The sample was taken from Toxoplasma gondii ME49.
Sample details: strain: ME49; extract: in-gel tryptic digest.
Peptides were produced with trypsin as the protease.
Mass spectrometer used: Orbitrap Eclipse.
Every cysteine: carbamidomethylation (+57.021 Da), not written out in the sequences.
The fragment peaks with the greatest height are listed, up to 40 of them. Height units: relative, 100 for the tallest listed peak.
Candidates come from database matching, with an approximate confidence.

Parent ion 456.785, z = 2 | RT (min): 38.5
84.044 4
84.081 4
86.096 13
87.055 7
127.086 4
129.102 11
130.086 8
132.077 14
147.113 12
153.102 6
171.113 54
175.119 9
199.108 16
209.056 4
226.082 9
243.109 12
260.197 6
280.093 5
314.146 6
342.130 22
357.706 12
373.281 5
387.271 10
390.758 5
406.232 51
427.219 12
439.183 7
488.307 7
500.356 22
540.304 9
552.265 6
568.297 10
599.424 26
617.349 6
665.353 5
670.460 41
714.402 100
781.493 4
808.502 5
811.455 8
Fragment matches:
| m/z | ion |
|---|---|
| 175.119 | y1 +R |
| 387.271 | y3 +LV |
| 500.356 | y4 +L |
| 599.424 | y5 +V |
| 670.460 | y6 +A |
| 243.109 | b2 +NQ |
| 314.146 | b3 +A |
| 781.493 | y7-NH3 |
| 226.082 | b2-NH3 |
| 87.055 | a1 |
| 84.044 | Imm-Q-NH3 |
| 86.096 | Imm-L/I |
Plausible peptides:
  NQAVLLVR, probability 99%
Formula: C40H73N13O11 | Bonds covered: 5 of 7 | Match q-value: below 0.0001 | Protein: K Homology domain-containing protein (TGME49_209210, S8FEY2) | Residues: 710-717 | Observed mass: 911.555 Da | Residues the ladder does not order: N1-Q2, L6-V7
Probable second peptide in the scan: TPPEDILK (2+), giving y1 147.113, b2 199.108, y2 260.197, y3 373.281, y4 488.307, y5 617.349, y6 714.402, y7 811.455